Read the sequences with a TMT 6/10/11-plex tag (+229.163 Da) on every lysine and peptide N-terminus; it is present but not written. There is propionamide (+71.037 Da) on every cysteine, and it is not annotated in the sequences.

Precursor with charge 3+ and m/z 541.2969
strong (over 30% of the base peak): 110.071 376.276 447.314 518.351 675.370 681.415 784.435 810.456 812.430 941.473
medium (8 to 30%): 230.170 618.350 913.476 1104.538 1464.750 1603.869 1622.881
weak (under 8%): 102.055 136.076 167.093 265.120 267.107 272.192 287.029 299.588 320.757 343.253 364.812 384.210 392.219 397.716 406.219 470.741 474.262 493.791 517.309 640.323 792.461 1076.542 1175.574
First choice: LCTGHEYAAK
Probability correct: 0.99
Chemical formula: C66[13C]8H118N16[15N]2O20S
Calculated monoisotopic mass: 1620.8700 Da
Backbone bonds with an ion: 8 of 9
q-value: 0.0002
Protein: Calcium/calmodulin-dependent protein kinase type II subunit beta (Camk2b, P28652)
Residues: 34-43
Order not fixed by the main ion series: C2-T3
Peak assignments: 102.055 -> Imm-E, 110.071 -> Imm-H, 136.076 -> Imm-Y, 230.170 -> cleaved tag, 267.107 -> HE internal, 343.253 -> b1, 376.276 -> y1, 397.716 -> b5-H2O++, 447.314 -> y2, 474.262 -> y6++, 518.351 -> y3, 618.350 -> b3, 640.323 -> y9++, 675.370 -> b4, 681.415 -> y4, 784.435 -> a5, 810.456 -> y5, 812.430 -> b5, 913.476 -> a6, 941.473 -> b6, 1076.542 -> a7, 1104.538 -> b7, 1175.574 -> b8

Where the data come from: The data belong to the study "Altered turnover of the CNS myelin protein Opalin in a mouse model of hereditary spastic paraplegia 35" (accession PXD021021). The sample analysed here came from Mus musculus. Sample details: material: brain myelin; mixed conditions: wild type and FA2H knockout at 6, 13 and 17 months. The proteins were cleaved with trypsin. The measurements were made on LTQ Orbitrap Velos. The software merged each recognised isotope cluster into one peak at charge 1.